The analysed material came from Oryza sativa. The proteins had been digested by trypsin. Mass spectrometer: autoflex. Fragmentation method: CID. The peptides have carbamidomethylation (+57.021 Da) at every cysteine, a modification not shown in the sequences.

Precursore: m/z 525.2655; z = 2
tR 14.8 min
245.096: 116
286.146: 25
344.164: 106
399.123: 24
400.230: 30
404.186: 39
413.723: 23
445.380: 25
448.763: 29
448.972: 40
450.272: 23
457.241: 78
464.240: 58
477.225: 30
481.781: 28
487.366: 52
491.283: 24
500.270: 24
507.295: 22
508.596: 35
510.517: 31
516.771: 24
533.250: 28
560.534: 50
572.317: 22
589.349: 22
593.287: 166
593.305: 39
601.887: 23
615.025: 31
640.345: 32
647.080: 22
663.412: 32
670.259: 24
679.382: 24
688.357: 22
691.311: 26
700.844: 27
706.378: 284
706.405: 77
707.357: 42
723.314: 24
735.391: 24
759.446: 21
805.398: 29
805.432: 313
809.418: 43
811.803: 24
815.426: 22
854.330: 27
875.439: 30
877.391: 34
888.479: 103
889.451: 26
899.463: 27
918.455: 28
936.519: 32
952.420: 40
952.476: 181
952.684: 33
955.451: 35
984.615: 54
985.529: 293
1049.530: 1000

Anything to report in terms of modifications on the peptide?
Yes. Present: oxidation on M2.

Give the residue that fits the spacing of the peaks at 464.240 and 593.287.
A residue mass of 129.043, that of glutamate (E), matches the observed gap of 129.047.

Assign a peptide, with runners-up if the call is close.
1. PM[Oxidation]VIETTSR	confident, 99%

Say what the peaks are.
464.240 [y4] | 593.287 [y5] | 706.378 [y6] | 805.432 [y7] | 952.476 [y8] | 245.096 [b2] | 344.164 [b3] | 457.241 [b4] | 688.357 [y6-H2O] | 888.479 [y8-CH4SO] | 1049.530 [parent]